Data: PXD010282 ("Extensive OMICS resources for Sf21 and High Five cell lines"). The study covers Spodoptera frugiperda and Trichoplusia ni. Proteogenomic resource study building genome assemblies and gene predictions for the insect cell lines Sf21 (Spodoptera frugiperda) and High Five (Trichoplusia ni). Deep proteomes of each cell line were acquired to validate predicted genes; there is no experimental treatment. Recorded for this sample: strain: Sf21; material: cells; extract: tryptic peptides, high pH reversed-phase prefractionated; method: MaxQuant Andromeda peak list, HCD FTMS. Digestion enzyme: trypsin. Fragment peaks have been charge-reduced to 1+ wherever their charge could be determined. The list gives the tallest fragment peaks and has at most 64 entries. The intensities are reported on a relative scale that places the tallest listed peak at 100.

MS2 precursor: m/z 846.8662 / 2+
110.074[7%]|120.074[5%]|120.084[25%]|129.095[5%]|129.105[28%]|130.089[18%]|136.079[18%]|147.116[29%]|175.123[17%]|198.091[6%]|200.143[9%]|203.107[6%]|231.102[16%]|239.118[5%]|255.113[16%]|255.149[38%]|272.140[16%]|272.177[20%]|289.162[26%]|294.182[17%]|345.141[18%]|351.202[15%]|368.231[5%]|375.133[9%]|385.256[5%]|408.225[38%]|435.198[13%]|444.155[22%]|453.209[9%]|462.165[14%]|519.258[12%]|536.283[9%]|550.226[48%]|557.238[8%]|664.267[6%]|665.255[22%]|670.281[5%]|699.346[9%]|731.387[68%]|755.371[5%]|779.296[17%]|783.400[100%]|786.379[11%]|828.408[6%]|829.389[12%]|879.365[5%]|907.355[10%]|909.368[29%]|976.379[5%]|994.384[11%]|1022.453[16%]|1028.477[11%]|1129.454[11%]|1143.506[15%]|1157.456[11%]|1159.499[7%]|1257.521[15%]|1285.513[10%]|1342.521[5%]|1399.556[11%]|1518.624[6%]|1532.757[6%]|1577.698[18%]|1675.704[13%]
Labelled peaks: {"294.182": "y2+ +FK", "351.202": "y3+ +G", "408.225": "y4+ +G", "536.283": "y5+ +Q", "699.346": "y6+ +Y", "786.379": "y7+ +S", "1028.477": "y9+ +NQ", "1143.506": "y10+ +D", "1577.698": "y13+ +RYN[+0.9840]", "435.198": "b3+ +DRY", "550.226": "b4+ +N[+0.9840]", "665.255": "b5+ +D", "779.296": "b6+ +N", "907.355": "b7+ +Q", "994.384": "b8+ +S", "1157.456": "b9+ +Y", "1285.513": "b10+ +Q", "1342.521": "b11+ +G", "1399.556": "b12+ +G", "519.258": "y5-NH3+", "976.379": "b8-H2O+", "879.365": "a7+", "1129.454": "a9+", "1257.521": "a10+"}
Rank 1: DRYN[+0.9840]DNQSYQGGFK
Est. probability: 99%
Also possible: none
Modified residues: deamidation on N4; Formula: C72H101N21O27; Mass error: +0.2 ppm; Explained intensity: 34%; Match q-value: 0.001; Observed mass: 1691.718 Da